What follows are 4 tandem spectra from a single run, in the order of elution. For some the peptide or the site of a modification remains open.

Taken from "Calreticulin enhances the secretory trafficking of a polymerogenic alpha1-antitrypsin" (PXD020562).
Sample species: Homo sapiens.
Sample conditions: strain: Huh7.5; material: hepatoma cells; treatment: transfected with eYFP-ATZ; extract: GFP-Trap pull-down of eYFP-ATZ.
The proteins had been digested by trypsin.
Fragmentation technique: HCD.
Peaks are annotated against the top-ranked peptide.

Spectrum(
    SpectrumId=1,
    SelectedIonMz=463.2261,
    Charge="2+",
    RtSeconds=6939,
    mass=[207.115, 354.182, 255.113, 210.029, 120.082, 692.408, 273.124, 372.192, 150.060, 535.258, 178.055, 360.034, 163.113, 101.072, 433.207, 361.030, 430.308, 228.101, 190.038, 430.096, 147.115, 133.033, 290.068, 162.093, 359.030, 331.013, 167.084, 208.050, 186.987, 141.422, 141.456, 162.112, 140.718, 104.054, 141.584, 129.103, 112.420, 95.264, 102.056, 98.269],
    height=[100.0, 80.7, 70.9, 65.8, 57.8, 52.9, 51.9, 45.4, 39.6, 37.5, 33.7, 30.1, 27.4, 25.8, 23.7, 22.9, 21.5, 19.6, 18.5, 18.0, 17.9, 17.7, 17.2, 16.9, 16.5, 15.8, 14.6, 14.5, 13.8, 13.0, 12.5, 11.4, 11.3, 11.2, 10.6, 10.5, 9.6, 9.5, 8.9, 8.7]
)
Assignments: nothing assigned
Plausible peptides: no peptide assigned

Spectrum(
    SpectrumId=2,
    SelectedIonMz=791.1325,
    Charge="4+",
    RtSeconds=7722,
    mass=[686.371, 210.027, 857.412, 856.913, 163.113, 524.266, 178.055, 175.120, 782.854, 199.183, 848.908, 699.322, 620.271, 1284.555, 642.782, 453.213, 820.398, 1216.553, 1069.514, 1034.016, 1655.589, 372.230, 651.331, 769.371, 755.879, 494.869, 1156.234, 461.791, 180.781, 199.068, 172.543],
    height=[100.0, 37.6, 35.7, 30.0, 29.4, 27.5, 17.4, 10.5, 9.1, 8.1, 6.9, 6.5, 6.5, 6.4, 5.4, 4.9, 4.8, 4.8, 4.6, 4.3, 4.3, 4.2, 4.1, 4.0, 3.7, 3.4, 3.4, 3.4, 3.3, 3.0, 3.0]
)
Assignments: nothing assigned
Plausible peptides: not identified

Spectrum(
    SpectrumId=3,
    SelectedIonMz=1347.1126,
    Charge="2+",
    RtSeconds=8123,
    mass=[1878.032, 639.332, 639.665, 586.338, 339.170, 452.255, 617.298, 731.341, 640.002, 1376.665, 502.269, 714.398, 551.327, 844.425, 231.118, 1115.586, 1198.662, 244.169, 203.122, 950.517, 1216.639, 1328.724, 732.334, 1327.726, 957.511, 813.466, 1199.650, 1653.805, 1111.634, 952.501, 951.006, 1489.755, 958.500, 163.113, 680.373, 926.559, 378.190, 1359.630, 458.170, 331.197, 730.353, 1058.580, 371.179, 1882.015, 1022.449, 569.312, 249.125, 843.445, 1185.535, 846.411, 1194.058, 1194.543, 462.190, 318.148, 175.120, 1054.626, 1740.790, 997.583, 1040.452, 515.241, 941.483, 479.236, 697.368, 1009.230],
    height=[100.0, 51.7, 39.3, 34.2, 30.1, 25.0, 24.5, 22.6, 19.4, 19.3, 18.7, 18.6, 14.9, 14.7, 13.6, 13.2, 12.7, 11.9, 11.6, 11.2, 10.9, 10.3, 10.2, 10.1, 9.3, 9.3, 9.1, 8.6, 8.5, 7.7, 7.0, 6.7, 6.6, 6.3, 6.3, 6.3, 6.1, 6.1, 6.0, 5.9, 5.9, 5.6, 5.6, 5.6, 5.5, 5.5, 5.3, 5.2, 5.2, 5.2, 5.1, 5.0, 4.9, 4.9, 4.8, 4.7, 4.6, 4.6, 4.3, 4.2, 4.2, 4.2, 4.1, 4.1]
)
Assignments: nothing assigned
Plausible peptides: no reliable match

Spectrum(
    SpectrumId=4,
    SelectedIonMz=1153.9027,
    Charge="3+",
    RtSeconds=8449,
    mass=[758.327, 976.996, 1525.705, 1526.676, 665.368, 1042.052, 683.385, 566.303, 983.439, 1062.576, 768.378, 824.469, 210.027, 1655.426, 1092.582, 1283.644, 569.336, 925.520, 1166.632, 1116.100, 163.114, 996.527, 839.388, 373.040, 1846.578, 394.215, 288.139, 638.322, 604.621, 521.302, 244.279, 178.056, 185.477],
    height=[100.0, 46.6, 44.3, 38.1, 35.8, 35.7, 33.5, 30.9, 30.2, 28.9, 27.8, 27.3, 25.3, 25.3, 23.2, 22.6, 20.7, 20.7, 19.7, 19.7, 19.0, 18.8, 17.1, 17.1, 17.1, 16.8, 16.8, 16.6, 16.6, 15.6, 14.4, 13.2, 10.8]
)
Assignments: nothing assigned
Plausible peptides: unidentified